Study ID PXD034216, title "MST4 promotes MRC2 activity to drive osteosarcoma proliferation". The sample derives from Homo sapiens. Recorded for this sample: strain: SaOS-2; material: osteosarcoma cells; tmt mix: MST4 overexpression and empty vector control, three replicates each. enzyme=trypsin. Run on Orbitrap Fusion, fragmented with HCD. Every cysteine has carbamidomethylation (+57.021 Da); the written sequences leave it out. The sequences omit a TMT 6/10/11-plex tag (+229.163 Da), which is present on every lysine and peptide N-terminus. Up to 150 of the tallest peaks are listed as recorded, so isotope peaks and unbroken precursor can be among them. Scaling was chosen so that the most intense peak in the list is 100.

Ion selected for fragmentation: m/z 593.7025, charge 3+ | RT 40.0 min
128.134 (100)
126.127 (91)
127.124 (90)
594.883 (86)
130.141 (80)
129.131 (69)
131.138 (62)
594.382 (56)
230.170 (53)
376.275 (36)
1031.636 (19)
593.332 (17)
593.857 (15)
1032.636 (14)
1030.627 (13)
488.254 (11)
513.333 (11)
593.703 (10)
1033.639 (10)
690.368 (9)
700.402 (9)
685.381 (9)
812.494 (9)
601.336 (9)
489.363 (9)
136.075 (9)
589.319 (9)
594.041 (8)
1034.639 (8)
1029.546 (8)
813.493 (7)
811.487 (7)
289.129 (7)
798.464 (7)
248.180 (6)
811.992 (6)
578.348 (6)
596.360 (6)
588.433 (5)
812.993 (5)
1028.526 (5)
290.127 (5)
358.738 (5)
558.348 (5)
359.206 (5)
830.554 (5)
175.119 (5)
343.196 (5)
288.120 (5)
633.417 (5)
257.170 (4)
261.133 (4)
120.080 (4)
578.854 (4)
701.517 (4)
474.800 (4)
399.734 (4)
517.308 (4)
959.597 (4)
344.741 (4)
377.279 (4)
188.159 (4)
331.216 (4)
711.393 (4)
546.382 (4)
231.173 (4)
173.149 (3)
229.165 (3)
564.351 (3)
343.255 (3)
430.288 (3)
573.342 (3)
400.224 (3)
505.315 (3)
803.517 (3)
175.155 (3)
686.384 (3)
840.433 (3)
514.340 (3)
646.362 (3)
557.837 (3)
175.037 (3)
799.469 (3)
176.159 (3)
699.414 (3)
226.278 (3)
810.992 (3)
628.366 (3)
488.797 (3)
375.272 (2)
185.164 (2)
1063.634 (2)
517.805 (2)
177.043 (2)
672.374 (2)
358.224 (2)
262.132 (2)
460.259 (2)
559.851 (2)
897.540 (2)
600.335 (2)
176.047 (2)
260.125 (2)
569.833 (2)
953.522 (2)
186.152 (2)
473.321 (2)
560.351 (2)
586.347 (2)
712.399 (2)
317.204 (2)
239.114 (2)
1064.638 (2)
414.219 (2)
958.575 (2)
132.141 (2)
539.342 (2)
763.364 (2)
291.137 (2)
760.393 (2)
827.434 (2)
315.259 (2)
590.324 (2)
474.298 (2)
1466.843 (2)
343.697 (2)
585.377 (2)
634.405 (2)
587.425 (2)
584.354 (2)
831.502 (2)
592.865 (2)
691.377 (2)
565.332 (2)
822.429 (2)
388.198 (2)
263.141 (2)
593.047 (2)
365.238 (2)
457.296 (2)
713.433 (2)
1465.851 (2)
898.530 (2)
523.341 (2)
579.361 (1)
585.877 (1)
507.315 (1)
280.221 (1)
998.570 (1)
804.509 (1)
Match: KEPYGLSGLK
Match confidence: very strong
Modified residues: only the fixed ones
Chemical formula: C74[13C]12H142N15[15N]3O21
Calculated monoisotopic mass: 1778.0911 Da
Precursor error: -3.0 ppm
Intensity explained: 51%
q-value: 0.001
Protein: Rho GTPase-activating protein 42 (ARHGAP42, A6NI28)
Position in protein: 722-731
Precursor neutral mass: 1778.086 Da
Annotation:
- 126.127: reporter
- 127.124: reporter
- 128.134: reporter
- 129.131: reporter
- 130.141: reporter
- 131.138: reporter
- 132.141: reporter iso1
- 136.075: Imm-Y
- 230.170: intact tag
- 231.173: intact tag iso1
- 358.738: b2++
- 365.238: y5-NH3++
- 376.275: y1
- 377.279: y1 iso1
- 488.797: b4++
- 489.363: y2
- 517.308: b5++
- 517.805: b5++ iso1
- 546.382: y3
- 565.332: b6-NH3++
- 587.425: b1
- 593.703: p+++
- 594.041: p+++ iso1
- 633.417: y4
- 803.517: y6
- 958.575: b4-H2O
- 1063.634: y8
- 1064.638: y8 iso1